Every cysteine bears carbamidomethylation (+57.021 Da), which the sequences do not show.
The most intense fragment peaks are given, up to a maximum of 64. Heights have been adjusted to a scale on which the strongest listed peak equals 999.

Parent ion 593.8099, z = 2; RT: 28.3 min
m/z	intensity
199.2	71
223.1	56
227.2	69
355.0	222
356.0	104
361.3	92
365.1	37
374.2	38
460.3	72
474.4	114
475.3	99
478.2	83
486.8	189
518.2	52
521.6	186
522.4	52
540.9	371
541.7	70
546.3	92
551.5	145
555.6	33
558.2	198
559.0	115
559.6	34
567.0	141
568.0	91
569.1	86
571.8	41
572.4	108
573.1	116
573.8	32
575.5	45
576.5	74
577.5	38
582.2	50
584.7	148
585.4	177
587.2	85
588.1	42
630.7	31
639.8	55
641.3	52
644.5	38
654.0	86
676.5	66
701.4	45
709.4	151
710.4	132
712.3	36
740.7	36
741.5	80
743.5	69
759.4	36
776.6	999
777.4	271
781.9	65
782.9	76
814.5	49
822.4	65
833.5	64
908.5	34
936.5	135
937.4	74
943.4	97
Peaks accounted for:
374.2 y3+ +LNK
546.3 y5+ +AT
709.4 y6+ +Y
822.4 y7+ +L
936.5 y8+ +N
365.1 b3+ +SYN
478.2 b4+ +L
641.3 b5+ +Y
712.3 b6+ +A
460.3 b4-H2O+
908.5 b8-H2O+
223.1 a2+
584.7 p-H2O++
937.4 y8+ isotope
Best match: SYNLYATLNK
Match confidence: confident
Other contenders: none close
PTMs: none; Monoisotopic mass: 1185.6030 Da; Precursor mass error: +1.9 ppm; Explained intensity: 16%; Residues whose order the peaks leave open: S1-Y2, L8-K10

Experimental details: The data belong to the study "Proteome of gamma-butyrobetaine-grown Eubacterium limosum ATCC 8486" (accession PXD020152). Organism: Eubacterium limosum. Experimental condition: strain: ATCC 8486; genome: CP019962.1; material: cells; treatment: gamma-butyrobetaine as growth substrate; dose: 50 mM; medium: defined anaerobic low salt medium. The peptides result from digestion with trypsin. What were the spectra measured on? Orbitrap Fusion. Fragments were measured at unit resolution, so match them within 0.5 m/z.